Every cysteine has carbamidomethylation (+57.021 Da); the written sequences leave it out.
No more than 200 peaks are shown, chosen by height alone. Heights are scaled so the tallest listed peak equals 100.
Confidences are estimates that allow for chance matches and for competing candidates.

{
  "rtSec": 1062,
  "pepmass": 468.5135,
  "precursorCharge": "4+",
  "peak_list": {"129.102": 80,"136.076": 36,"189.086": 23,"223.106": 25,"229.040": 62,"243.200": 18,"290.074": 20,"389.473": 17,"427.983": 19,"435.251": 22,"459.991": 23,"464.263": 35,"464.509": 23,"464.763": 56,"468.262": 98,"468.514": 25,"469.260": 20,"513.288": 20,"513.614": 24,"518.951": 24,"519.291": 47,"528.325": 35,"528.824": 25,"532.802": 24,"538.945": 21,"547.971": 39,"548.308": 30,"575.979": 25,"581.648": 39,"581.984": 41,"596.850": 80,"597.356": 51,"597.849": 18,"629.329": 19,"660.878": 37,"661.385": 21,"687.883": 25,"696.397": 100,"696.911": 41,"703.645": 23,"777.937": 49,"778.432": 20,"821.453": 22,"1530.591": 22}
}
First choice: KTSYAQHQQVRQIRK - 0.99
Formula: C80H135N29O23; Theoretical neutral mass: 1870.0286 Da; Explained intensity: 55%; Bonds covered: 7 of 14; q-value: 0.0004; Species: Homo sapiens; Measured neutral mass: 1870.025 Da; Residues the ladder does not order: Q8-K15
What each peak is:
129.102 y1-H2O
136.076 Y immonium
189.086 int(TS)
464.263 p-NH3 4+
468.514 p 4+
518.951 y12 3+
528.325 y8 2+
528.824 y8 2+ M+1
547.971 y13 3+
548.308 y13 3+ M+1
581.648 y14 3+
581.984 y14 3+ M+1
596.850 y9 2+
597.356 y9 2+ M+1
660.878 y10 2+
661.385 y10 2+ M+1
687.883 y11-NH3 2+
696.397 y11 2+
777.937 y12 2+
778.432 y12 2+ M+1
821.453 y13 2+

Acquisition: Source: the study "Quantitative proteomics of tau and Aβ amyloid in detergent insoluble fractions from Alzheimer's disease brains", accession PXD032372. This sample is of Homo sapiens origin. Recorded for this sample: material: frontal cortex; clinical group: Alzheimer's disease. Enzymatic digestion was performed using Lys-N. The mass spectrometer used was Orbitrap Eclipse, with HCD as the fragmentation method.